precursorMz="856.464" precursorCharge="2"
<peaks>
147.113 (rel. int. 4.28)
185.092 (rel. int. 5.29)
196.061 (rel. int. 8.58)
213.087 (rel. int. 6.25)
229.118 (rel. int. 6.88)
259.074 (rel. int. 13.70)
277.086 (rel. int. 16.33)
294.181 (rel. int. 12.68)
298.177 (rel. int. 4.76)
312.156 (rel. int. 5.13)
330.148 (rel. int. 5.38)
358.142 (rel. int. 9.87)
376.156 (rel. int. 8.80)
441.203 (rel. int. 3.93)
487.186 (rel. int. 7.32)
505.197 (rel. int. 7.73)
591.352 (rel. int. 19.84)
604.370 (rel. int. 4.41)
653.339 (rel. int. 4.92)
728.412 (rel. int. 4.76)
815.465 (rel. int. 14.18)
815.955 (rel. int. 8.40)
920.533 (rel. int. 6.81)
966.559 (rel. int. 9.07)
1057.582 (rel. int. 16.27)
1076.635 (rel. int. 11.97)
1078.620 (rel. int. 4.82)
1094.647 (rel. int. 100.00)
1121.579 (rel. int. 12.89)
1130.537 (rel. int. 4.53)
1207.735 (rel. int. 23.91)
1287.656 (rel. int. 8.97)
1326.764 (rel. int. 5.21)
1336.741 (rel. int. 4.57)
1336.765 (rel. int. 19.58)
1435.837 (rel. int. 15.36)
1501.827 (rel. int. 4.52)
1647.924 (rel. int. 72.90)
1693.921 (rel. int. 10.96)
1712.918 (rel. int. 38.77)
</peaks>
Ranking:
  EM[Oxidation]VELPLRHPSLFK	0.99
Modified residues: oxidation on M2 | Elemental formula: C78H126N20O21S | Calculated monoisotopic mass: 1710.9127 Da | Intensity explained: 64%
What each peak is:
147.113: y1
185.092: PS internal
213.087: b2-CH4SO
229.118: VE internal
259.074: b2-H2O
277.086: b2
294.181: y2
298.177: PSL internal
312.156: b3-CH4SO
358.142: b3-H2O
376.156: b3
487.186: b4-H2O
505.197: b4
591.352: y5
604.370: y10²⁺
653.339: b11²⁺
728.412: y6
1057.582: b9-CH4SO
1076.635: y9-H2O
1094.647: y9
1121.579: b9
1207.735: y10
1287.656: b11-H2O
1336.765: y11
1435.837: y12
1501.827: b13-CH4SO

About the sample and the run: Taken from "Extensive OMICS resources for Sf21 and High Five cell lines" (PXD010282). The study covers Spodoptera frugiperda and Trichoplusia ni. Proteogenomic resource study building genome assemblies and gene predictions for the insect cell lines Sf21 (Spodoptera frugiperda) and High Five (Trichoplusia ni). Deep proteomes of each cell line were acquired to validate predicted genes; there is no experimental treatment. Conditions of this sample: strain: High Five; material: cells; extract: tryptic peptides, high pH reversed-phase prefractionated; method: MaxQuant Andromeda peak list, HCD FTMS. For digestion, trypsin was used. Multiply charged fragments may be listed at their singly charged m/z, since the data were charge-deconvoluted.